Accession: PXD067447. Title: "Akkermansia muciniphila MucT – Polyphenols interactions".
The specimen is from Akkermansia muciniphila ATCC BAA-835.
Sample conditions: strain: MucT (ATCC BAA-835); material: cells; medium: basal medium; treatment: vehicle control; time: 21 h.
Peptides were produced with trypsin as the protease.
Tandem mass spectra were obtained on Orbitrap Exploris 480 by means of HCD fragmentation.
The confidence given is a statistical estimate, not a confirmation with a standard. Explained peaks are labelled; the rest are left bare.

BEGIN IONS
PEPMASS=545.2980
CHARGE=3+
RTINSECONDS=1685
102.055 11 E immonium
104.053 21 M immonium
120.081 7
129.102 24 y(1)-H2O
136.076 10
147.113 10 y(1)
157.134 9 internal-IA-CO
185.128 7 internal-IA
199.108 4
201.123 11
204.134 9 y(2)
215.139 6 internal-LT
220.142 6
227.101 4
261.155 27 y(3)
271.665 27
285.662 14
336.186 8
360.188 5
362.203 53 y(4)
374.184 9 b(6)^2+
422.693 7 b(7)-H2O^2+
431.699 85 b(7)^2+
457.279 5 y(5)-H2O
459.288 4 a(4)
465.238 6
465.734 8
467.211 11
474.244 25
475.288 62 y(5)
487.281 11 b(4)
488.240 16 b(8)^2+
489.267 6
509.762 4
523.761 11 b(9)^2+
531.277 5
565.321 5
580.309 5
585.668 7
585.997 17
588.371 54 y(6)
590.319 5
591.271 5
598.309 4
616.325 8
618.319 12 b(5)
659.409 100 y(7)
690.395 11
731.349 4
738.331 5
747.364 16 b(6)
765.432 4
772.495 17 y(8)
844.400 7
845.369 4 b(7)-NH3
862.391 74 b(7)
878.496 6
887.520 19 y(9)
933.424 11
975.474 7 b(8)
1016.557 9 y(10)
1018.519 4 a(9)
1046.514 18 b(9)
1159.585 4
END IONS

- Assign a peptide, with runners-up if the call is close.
  1. RKAMMEDIAILTGGK 99%

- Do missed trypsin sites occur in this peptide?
  2; cleavage was missed after R1 and K2.

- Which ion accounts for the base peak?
  That peak, m/z 659.409, is y(7): the last 7 residues (AILTGGK), charge 1+.

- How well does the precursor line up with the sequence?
  Theoretical m/z 545.2970; mass error +1.9 ppm.

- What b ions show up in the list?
  b4, b5, b6, b7, b8 and b9.